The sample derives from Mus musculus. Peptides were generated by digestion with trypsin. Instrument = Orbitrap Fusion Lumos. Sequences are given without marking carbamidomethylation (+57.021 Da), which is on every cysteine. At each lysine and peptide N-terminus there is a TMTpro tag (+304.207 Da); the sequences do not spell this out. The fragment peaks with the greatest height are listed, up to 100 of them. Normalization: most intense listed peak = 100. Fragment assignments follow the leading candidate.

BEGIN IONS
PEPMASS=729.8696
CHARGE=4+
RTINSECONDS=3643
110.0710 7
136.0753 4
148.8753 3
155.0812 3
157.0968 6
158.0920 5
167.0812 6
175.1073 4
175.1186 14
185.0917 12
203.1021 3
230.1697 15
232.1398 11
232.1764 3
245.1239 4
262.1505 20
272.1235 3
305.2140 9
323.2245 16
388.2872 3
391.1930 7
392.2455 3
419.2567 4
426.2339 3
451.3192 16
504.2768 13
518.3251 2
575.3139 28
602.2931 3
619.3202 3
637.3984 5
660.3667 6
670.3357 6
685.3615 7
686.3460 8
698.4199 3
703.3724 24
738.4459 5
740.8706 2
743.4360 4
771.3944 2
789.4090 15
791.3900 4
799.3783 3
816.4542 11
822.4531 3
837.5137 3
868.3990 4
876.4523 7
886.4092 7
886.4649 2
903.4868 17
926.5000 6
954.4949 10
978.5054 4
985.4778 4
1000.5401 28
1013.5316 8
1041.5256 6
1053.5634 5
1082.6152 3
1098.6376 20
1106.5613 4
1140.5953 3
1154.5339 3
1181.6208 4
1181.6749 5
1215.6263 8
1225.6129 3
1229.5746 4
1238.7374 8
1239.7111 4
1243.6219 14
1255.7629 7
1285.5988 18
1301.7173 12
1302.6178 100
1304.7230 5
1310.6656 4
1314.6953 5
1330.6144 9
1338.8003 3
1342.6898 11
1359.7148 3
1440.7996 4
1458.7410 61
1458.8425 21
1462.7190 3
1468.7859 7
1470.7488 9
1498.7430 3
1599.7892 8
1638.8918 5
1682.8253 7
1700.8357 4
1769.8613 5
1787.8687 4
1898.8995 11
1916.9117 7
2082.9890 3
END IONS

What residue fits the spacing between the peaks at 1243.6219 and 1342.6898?
Between the peaks lies a gap of 99.0679, matching valine (V), for which the residue mass is 99.0684.

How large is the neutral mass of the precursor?
Computed: 2915.449 Da. Method: (m/z − 1.00728) × 4.

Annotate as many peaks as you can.
175.1186 -> y1; 262.1505 -> y2; 391.1930 -> y3; 504.2768 -> y4; 575.3139 -> y5; 703.3724 -> y6; 816.4542 -> y7; 903.4868 -> y8; 1000.5401 -> y9; 978.5054 -> b7; 1106.5613 -> b9; 1243.6219 -> b10; 1342.6898 -> b11; 1470.7488 -> b12; 1599.7892 -> b13; 1700.8357 -> b14; 1787.8687 -> b15; 1916.9117 -> b16; 158.0920 -> y1-NH3; 245.1239 -> y2-NH3; 685.3615 -> y6-H2O; 686.3460 -> y6-NH3; 886.4649 -> y8-NH3; 1225.6129 -> b10-H2O; 791.3900 -> b13-H2O++; 1682.8253 -> b14-H2O; 1769.8613 -> b15-H2O; 1898.8995 -> b16-H2O; 2082.9890 -> b18-H2O; 1215.6263 -> a10; 1314.6953 -> a11; 426.2339 -> int. PSLQ; 110.0710 -> imm. H; 305.2140 -> whole tag

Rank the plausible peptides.
1. TTSPATDAGHVQETSEPSLQALESR (99%)

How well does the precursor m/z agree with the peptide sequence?
Theoretical m/z 729.8681; mass error +2.0 ppm.